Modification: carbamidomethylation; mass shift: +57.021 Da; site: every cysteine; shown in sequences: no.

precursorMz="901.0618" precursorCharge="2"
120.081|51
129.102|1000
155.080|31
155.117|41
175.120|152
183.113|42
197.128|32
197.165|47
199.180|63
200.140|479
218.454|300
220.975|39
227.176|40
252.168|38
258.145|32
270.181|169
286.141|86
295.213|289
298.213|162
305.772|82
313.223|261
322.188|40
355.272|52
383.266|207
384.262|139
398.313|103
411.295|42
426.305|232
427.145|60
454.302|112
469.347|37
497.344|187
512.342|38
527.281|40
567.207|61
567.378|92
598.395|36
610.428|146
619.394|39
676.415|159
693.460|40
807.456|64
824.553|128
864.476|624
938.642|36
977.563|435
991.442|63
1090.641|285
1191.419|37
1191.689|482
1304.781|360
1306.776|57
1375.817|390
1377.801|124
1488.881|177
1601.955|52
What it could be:
- AKLIALTLLGMGLALFR, high
Elemental formula: C85H149N21O19S | Explained intensity: 65% | Backbone bonds with an ion: 13 of 16 | Organism: Homo sapiens | Residues the ladder does not order: A1-K2, L13-L15
Matched peaks:
Imm-F 120.081
y1 175.120
b2-NH3 183.113
LI-CO internal 199.180
b2 200.140
LI internal 227.176
b3-H2O 295.213
LIA internal 298.213
b3 313.223
y2 322.188
KLI internal 355.272
a4 398.313
LIAL internal 411.295
b4 426.305
a5 469.347
b5 497.344
b6 610.428
y5 619.394
y6 676.415
b7-H2O 693.460
y7 807.456
b8 824.553
y8 864.476
y9 977.563
y10 1090.641
y11 1191.689
y12 1304.781
y13 1375.817
y14 1488.881

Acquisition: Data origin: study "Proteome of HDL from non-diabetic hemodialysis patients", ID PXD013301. Sample origin: Homo sapiens. The protein sample was treated with trypsin for digestion. Spectra were acquired on Q Exactive.